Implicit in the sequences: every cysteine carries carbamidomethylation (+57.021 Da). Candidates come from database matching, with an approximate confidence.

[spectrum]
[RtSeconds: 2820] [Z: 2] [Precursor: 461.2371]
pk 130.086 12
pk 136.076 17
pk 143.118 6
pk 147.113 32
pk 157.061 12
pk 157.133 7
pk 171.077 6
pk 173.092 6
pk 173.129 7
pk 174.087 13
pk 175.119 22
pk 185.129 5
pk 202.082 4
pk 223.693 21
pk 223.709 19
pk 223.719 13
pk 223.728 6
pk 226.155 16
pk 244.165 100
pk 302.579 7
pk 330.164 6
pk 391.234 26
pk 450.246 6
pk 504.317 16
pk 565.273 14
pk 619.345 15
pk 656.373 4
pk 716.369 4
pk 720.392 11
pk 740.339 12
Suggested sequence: NSTDIFPK (near certain)
Modifications: none | Formula: C41H64N10O14 | Monoisotopic mass: 920.4603 Da | Error: -0.8 ppm | Share of listed intensity explained: 56% | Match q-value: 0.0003
Identified fragments:
* 147.113 = y1
* 244.165 = y2
* 391.234 = y3
* 504.317 = y4
* 619.345 = y5
* 720.392 = y6
* 202.082 = b2
* 130.086 = y1-NH3
* 226.155 = y2-H2O
* 174.087 = a2
* 330.164 = internal TDI

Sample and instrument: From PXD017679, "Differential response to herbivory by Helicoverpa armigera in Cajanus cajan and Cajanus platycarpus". organism=Cajanus cajan. Recorded for this sample: material: leaf. Digest: trypsin. Instrument of acquisition: Q Exactive HF.